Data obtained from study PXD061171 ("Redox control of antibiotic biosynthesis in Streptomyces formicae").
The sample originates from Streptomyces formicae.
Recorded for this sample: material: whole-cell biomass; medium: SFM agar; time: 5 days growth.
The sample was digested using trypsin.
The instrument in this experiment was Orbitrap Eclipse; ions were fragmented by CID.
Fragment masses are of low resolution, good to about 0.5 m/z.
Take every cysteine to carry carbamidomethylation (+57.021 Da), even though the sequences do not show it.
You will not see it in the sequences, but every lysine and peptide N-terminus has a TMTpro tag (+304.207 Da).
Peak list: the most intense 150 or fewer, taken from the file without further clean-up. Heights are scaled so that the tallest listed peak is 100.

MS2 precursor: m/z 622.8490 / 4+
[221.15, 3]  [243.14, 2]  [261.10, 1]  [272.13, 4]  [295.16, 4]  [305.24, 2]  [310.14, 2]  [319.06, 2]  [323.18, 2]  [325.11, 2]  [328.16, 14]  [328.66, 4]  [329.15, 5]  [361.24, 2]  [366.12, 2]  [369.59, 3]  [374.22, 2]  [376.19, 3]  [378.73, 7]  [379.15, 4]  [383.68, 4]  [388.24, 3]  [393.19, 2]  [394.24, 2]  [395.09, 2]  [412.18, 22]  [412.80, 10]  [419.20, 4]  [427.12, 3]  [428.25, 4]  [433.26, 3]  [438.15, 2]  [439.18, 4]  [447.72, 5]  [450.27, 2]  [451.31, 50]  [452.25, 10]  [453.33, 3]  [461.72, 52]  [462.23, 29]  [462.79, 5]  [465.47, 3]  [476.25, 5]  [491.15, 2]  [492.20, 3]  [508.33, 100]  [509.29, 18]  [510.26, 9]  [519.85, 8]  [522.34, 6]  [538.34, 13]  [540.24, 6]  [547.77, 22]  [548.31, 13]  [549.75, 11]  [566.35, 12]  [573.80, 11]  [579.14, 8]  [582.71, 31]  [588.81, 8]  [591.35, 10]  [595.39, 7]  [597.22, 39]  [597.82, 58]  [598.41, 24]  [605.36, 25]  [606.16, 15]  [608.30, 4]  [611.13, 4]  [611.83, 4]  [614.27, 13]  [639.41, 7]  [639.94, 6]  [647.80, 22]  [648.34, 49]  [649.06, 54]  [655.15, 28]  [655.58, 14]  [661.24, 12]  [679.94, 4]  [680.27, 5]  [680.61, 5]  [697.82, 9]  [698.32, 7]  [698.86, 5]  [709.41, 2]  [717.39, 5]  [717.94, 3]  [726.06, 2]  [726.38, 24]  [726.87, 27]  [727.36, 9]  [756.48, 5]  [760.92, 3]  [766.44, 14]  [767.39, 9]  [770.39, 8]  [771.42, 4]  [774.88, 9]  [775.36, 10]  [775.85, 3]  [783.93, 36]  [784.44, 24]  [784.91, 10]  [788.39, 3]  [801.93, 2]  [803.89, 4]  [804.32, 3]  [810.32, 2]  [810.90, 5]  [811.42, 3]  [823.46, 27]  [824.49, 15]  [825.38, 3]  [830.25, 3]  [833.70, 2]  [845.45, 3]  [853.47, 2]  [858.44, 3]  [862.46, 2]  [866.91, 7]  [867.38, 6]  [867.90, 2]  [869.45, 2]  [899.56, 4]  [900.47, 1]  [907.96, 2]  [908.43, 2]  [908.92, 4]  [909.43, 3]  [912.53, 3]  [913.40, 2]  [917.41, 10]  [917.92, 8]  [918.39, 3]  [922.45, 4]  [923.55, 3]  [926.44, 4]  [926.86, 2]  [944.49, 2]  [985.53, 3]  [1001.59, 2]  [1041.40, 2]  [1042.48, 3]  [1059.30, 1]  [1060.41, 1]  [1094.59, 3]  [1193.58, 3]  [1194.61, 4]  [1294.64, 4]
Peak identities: y1 +K = 451.31 | y2 +G = 508.33 | y3++ +F = 328.16 | y4 +T = 756.48 | y8 = 1194.61 | y10++ +VT = 697.82 | y11++ +G = 726.87 | y12++ +D = 783.93 | b1 +A = 376.19 | b4 +GWF = 766.44 | b5 +G = 823.46 | b5++ = 412.18 | b6 +V = 922.45 | b6++ = 461.72 | b8 +DG = 1094.59 | b8++ = 547.77 | b9 +V = 1193.58 | b9++ = 597.22 | b10 +T = 1294.64 | b10++ = 647.80 | b15++ = 917.41 | y12-H2O++ = 774.88 | a3 = 591.35 | y1 13C = 452.25 | y2 13C = 509.29 | b5 13C = 824.49
What it could be:
1) AGWFGVDGVTPDLLTFGK: 99%
Elemental formula: C105[13C]14H180N22[15N]4O31
Mass error: +0.4 ppm
Bond coverage: 12 of 17
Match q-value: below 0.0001
Observed mass: 2487.367 Da
Order taken from the database: G2-F4, P11-L14